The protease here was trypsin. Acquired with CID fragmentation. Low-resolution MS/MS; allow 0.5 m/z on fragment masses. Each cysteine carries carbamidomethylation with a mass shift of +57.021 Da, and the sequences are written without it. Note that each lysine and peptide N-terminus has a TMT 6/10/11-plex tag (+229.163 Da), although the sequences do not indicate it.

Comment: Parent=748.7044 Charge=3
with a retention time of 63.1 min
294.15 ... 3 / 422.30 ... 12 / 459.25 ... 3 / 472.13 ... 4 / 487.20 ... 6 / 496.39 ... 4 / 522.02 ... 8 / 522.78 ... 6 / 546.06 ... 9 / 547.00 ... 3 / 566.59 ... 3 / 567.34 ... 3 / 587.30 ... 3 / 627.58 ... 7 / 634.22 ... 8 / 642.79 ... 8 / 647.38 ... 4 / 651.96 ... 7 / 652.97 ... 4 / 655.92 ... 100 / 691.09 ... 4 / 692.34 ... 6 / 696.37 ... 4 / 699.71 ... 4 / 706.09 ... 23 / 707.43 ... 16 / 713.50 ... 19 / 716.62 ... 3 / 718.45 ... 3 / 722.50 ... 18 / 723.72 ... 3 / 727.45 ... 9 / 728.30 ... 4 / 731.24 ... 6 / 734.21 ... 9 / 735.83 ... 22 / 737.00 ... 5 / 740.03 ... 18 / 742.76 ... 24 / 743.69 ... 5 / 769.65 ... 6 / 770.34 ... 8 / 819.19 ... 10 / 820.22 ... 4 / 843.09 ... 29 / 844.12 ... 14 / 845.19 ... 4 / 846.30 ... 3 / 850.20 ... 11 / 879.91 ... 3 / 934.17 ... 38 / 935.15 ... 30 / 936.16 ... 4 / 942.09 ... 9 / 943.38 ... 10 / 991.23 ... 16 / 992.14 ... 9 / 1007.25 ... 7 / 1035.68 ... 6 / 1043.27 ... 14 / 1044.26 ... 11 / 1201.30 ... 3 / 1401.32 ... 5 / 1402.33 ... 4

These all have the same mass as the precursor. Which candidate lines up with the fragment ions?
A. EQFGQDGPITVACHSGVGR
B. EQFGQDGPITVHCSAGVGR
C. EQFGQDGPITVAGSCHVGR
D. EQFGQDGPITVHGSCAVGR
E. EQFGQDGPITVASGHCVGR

The peptide is EQFGQDGPITVHCSAGVGR (B). Count the b and y ions that match: 21 for A, 26 for B, 21 for C, 23 for D and 21 for E.

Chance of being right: 0.99
Peak labels: 422.30 y8++ | 487.20 b2 | 522.02 y10++ | 546.06 y6 | 547.00 y6 isotope | 634.22 b3 | 642.79 b10-H2O++ | 655.92 y13++ | 691.09 b4 | 692.34 b11-H2O++ | 706.09 y7 | 713.50 y14++ | 742.76 precursor-H2O+++ | 769.65 b12++ | 819.19 b5 | 820.22 b5 isotope | 843.09 y8 | 844.12 y8 isotope | 850.20 b13++ | 934.17 b6 | 942.09 y9 | 943.38 y18++ | 991.23 b7 | 992.14 b7 isotope | 1043.27 y10 | 1044.26 y10 isotope | 1201.30 b9